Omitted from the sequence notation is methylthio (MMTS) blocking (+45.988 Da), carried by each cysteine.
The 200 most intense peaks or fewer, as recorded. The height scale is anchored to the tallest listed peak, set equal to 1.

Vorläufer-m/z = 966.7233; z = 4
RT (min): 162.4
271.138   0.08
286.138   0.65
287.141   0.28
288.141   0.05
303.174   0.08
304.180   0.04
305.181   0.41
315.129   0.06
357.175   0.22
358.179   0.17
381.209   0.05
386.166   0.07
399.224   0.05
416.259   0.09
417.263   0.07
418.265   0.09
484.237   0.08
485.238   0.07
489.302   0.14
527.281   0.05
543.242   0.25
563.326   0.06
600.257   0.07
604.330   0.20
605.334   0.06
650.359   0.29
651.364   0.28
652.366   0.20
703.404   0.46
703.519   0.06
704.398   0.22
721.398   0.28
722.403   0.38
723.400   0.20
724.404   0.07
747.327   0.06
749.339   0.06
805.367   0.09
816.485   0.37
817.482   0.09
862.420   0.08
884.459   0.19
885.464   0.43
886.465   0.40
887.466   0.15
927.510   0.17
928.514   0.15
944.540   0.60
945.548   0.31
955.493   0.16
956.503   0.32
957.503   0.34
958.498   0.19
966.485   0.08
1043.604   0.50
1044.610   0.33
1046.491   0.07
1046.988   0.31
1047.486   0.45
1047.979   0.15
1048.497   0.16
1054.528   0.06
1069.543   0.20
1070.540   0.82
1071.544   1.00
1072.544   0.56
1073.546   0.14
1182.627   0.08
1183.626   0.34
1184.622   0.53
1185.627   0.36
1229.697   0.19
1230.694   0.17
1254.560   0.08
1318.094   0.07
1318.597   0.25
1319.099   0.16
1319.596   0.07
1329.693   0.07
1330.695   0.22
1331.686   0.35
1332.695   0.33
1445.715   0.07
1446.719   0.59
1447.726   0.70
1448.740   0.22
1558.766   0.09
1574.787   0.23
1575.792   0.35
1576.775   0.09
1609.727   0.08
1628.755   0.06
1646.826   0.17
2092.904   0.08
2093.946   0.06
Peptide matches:
  APEGSIFVLHSCAHNPTGLDPTSEQWVQIVDAIASK (90%)
Monoisotopic mass: 3862.8658 Da
Mass error: -0.5 ppm
Share of listed intensity explained: 36%
Backbone bonds with an ion: 11 of 35
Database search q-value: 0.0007
Measured neutral mass: 3862.864 Da
Stretches of unproven order: A1-N15, P16-D20, P21-Q25, A34-K36
Assigned peaks: 286.138 GLD internal, 287.141 GLD internal M+1, 288.141 GLD internal M+2, 305.181 y3, 399.224 IVDA internal, 418.265 y4, 484.237 PEGSI internal, 489.302 y5, 543.242 PTSEQ internal, 604.330 y6, 605.334 y6 M+1, 703.404 y7, 805.367 b15 2+, 816.485 y8, 817.482 y8 M+1, 927.510 y9-NH3, 928.514 y9-NH3 M+1, 944.540 y9, 945.548 y9 M+1, 1043.604 y10, 1044.610 y10 M+1, 1046.988 b20 2+, 1047.486 b20 2+ M+1, 1047.979 b20 2+ M+2, 1070.540 y20-H2O 2+, 1229.697 y11, 1230.694 y11 M+1, 1318.094 b25 2+, 1609.727 b15

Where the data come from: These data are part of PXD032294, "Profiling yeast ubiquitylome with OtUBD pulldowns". Organism: Saccharomyces cerevisiae. Conditions of this sample: material: whole cell lysate, affinity pulldown eluate; medium: YPD; time: mid-exponential phase. Protease: trypsin. Acquired on Q Exactive.